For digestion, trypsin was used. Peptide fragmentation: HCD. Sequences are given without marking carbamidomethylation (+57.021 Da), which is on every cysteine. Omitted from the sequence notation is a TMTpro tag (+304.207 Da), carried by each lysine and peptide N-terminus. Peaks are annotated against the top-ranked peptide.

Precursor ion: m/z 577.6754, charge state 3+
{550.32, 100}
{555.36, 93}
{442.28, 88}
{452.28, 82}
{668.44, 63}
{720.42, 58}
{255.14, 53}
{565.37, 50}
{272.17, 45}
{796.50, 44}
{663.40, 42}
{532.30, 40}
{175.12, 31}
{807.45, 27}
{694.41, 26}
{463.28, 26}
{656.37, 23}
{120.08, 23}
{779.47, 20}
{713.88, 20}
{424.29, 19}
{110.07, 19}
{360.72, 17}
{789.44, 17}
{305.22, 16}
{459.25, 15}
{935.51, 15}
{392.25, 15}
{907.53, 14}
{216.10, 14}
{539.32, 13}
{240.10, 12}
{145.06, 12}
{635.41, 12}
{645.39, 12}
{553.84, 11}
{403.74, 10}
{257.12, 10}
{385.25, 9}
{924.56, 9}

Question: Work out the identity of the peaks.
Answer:
145.06	GS internal
175.12	y1
216.10	SQ internal
255.14	y2-17
257.12	QQ internal
272.17	y2
305.22	intact tag
385.25	y3
392.25	b1
442.28	y4
463.28	b2
532.30	b3-18
550.32	b3
555.36	y5
635.41	a4
645.39	b4-18
663.40	b4
668.44	y6
720.42	b5
779.47	y7-17
789.44	b6-18
796.50	y7
807.45	b6
907.53	y8-17
924.56	y8
935.51	b7

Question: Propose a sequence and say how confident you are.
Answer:
#1 SASLGSQQLLGLPR, 99%

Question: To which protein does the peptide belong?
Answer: Netrin receptor UNC5B (UNC5B, Q8IZJ1), residues 526 to 539.

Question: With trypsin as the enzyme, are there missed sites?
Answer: No missed cleavages.

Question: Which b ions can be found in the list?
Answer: b1, b2, b3, b4, b5, b6 and b7.